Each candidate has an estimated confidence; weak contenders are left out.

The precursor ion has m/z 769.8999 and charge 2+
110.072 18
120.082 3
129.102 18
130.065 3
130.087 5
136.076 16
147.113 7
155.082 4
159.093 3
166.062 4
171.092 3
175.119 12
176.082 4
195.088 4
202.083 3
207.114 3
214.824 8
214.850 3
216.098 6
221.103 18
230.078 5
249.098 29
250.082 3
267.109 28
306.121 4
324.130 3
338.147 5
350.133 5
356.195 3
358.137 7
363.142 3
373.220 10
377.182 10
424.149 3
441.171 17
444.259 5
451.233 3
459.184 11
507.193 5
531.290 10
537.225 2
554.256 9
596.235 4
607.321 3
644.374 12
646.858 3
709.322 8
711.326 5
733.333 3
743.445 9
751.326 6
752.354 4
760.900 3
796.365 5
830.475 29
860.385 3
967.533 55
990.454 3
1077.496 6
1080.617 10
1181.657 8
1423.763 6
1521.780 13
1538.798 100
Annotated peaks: y1 +R at 175.119, y3 +PT at 373.220, y4 +A at 444.259, y5 +S at 531.290, y6 +L at 644.374, y7 +V at 743.445, y8 +S at 830.475, y9 +H at 967.533, y10 +I at 1080.617, y11 +T at 1181.657, y13 +NQ at 1423.763, b2 +DN at 230.078, b3 +Q at 358.137, b4 +T at 459.184, b6 +IH at 709.322, b7 +S at 796.365, y3-NH3 at 356.195, y12-NH3^2 at 646.858, b4-H2O at 441.171, b5-H2O at 554.256, a2 at 202.083, p-H2O^2 at 760.900, p at 1538.798, imm. H at 110.072
Interpretation: DNQTIHSVLSAPTR (confidence 0.99)
PTMs: none | Mass error: +0.2 ppm | Intensity explained: 57% | Bonds covered: 12 of 13 | Protein match: protein-disulfide reductase (LOC100841918, I1GT10) | Position in protein: 169-182 | Neutral mass: 1537.785 Da

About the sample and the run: This one is from Brachypodium distachyon. Experimental condition: material: leaf; health: healthy; extract: co-immunoprecipitation eluate, in-gel trypsin digest. For digestion, trypsin was used. Analysis was carried out on Q Exactive HF. Fragments with a clear isotope pattern were recalculated as singly charged ions.